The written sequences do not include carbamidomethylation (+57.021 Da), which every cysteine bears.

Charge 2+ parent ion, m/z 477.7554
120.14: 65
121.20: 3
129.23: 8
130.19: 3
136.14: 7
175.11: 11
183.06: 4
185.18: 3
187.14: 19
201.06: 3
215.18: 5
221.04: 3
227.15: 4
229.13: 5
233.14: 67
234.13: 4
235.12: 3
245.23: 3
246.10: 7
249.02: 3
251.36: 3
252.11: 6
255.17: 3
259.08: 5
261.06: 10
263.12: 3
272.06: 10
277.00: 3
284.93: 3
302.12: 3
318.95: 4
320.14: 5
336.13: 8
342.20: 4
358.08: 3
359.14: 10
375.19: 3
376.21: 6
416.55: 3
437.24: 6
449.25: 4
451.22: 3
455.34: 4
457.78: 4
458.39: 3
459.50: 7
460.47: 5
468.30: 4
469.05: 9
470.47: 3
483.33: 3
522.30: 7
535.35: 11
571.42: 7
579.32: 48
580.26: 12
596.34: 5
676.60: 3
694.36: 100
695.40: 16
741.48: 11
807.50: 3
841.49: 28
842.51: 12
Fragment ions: 175.11 y1; 246.10 y2; 359.14 y3; 522.30 y4; 579.32 y5; 694.36 y6; 841.49 y7; 261.06 b2; 376.21 b3; 596.34 b5; 229.13 y2-NH3; 342.20 y3-NH3; 358.08 b3-H2O; 233.14 a2; 469.05 prec-H2O²⁺; 120.14 imm(F); 136.14 imm(Y); 580.26 y5 isotope; 695.40 y6 isotope; 842.51 y7 isotope
Assignment: IFDGYIAR
Confidence: very strong
Next best: none in contention
Formula: C45H67N11O12 | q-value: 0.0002

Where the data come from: Sample organism: Methylorubrum extorquens PA1. Digested with trypsin. MS2 spectra: HCD, acquired on Orbitrap Fusion. Fragment masses are of low resolution, good to about 0.5 m/z.